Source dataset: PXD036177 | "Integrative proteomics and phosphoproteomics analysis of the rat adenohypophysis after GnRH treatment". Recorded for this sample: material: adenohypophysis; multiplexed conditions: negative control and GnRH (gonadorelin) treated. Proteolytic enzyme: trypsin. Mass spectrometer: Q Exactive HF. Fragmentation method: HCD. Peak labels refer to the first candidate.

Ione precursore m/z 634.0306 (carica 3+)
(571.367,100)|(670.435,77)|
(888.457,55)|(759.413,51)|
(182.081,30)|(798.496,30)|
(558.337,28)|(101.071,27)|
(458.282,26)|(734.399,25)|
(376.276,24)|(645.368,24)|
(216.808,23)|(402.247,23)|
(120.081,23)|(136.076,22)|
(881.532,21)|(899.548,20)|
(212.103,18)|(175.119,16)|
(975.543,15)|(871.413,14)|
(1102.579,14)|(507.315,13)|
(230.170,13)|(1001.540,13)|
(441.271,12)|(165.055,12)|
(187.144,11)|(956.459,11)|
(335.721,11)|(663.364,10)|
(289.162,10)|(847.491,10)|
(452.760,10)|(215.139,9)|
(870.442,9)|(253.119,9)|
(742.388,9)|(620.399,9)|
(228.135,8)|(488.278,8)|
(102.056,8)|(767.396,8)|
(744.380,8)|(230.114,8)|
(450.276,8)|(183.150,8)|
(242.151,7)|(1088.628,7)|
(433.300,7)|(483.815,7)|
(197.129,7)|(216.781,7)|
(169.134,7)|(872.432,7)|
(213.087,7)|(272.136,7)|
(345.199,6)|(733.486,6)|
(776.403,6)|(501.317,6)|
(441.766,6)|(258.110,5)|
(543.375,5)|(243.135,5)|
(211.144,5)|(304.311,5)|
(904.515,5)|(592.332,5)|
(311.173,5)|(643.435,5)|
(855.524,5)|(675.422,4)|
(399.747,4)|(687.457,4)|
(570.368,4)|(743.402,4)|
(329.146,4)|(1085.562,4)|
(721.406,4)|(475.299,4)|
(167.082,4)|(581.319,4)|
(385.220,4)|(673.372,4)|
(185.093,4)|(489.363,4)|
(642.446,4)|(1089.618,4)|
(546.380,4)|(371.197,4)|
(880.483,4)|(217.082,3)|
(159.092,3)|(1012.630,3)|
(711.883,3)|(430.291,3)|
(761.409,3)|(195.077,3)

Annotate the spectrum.
imm(Q): 101.071
imm(E): 102.056
y1+: 175.119
internal TL-CO: 187.144
internal TL-H2O: 197.129
internal QT-H2O: 212.103
internal TL: 215.139
internal VQ: 228.135
internal QT: 230.114
cleaved tag: 230.170
internal LE: 243.135
y2-NH3+: 272.136
y2+: 289.162
b1+: 345.199
y3-NH3+: 385.220
y3+: 402.247
a2+: 430.291
b2+: 458.282
y4+: 501.317
a3+: 543.375
y5+: 558.337
b3+: 571.367
y6+: 645.368
b4+: 670.435
y7-NH3+: 742.388
y7+: 759.413
b5+: 798.496
y8-H2O+: 870.442
b6-H2O+: 881.532
y8+: 888.457
b6+: 899.548
y9+: 1001.540
b7+: 1012.630
y10-NH3+: 1085.562
y10+: 1102.579

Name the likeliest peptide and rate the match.
#1 (+229.16)-DLLVQTLENSGVLNR [confident]

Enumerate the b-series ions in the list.
b1, b2, b3, b4, b5, b6 and b7.